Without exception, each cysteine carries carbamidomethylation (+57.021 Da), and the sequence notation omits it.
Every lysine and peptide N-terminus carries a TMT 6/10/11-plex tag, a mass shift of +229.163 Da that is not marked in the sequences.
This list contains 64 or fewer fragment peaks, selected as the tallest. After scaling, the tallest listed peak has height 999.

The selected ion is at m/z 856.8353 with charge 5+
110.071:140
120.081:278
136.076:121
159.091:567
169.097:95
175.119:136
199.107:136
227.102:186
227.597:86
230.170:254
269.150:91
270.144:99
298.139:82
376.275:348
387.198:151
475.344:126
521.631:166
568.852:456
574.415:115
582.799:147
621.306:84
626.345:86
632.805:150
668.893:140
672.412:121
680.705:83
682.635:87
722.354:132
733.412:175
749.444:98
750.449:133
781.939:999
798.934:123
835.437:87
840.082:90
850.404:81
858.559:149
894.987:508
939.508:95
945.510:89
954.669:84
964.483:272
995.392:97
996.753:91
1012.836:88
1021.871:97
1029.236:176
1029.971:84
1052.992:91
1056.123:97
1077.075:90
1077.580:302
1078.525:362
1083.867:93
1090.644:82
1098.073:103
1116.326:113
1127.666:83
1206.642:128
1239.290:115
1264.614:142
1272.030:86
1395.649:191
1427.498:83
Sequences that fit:
* DFETLENWMLQTLNEEPATPEPEAEPPRAPELK, probable, 90%
Calculated monoisotopic mass: 4279.1401 Da | Precursor mass error: +0.0 ppm | Bond coverage: 14 of 32 | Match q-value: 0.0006 | From protein: Thioredoxin domain-containing protein 5 (Txndc5, Q91W90) | Residues: 142-174 | Observed mass: 4279.140 Da | Order taken from the database: D1-E3, L10-A18, P20-E21, A24-E25, P26-L32
Matched peaks:
- 120.081: immonium F
- 159.091: immonium W
- 169.097: int(PA)
- 199.107: int(TP)
- 227.102: int(EP)
- 230.170: whole tag
- 270.144: int(PAT)
- 298.139: int(EPA)
- 376.275: y1+
- 521.631: y12+++
- 568.852: y8++
- 621.306: b3+
- 668.893: y10++
- 722.354: b4+
- 733.412: y11++
- 781.939: y12++
- 835.437: b5+
- 894.987: y14++
- 945.510: y15++
- 964.483: b6+
- 1078.525: b7+
- 1264.614: b8+
- 1395.649: b9+

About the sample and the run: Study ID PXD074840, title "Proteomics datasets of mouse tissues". In terms of species, the sample is from Mus musculus. Sample conditions: strain: C57BL/6N; sex: male and female mixed in TMT set. Digestion was done with trypsin. The spectra come from Orbitrap Exploris 240, and fragmentation was by HCD.